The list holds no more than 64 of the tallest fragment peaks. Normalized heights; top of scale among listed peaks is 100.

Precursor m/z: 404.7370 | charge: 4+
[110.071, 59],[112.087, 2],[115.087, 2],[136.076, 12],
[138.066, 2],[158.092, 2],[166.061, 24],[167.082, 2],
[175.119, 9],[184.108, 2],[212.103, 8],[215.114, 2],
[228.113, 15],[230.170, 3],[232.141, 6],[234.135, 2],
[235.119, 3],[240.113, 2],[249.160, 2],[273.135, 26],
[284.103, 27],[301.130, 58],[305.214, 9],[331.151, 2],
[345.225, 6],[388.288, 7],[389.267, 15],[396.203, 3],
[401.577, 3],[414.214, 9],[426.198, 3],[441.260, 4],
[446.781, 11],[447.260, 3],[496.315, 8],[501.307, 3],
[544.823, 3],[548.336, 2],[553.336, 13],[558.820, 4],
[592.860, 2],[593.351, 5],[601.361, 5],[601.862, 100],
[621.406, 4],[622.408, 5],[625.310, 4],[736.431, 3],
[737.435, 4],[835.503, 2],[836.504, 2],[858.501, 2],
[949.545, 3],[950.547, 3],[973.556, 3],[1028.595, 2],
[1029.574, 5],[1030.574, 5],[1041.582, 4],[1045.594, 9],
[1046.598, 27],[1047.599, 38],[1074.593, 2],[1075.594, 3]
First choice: IYHPNVDK(+304.21)LGR
ID confidence: firm
Alternative assignments: nothing close
PTMs: a TMTpro tag on K8
Molecular formula: C67[13C]7H119N19[15N]2O19
Precursor mass error: +1.4 ppm
Intensity explained: 63%
Bonds covered: 9 of 10
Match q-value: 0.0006
Stretches of unproven order: I1-Y2
Fragment assignments: 175.119 (y1) | 232.141 (y2) | 345.225 (y3) | 389.267 (y4++) | 446.781 (y5++) | 496.315 (y6++) | 553.336 (y7++) | 601.862 (y8++) | 401.577 (y8+++) | 447.260 (y9+++) | 414.214 (b3) | 625.310 (b5) | 158.092 (y1-NH3) | 215.114 (y2-NH3) | 544.823 (y7-NH3++) | 592.860 (y8-H2O++) | 593.351 (y8-NH3++) | 396.203 (b3-H2O) | 249.160 (a2) | 184.108 (internal PN-CO) | 212.103 (internal PN) | 235.119 (internal HP) | 273.135 (internal YH-CO) | 301.130 (internal YH) | 426.198 (internal PNVD) | 548.336 (internal DK(+304.21)) | 858.501 (internal PNVDK(+304.21)) | 110.071 (imm H) | 112.087 (imm R-NH3) | 136.076 (imm Y) | 305.214 (intact tag)

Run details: Species listed for the study: Acyrthosiphon pisum and Mus musculus. The sample: material: tissue membrane protein fraction (pooled TMT mix of six tissues); tmt channels: kidney, heart, brain, liver, brown adipose tissue, white adipose tissue (2 replicates each), tissue mixture; extract: SDC-ACE enriched de-palmitoylated peptides; method: TMTpro labelling, high pH RP fractionation, Orbitrap Exploris 480, HCD; fraction: high pH fraction 04. The digestion used trypsin. The technique used to fragment the peptides was HCD.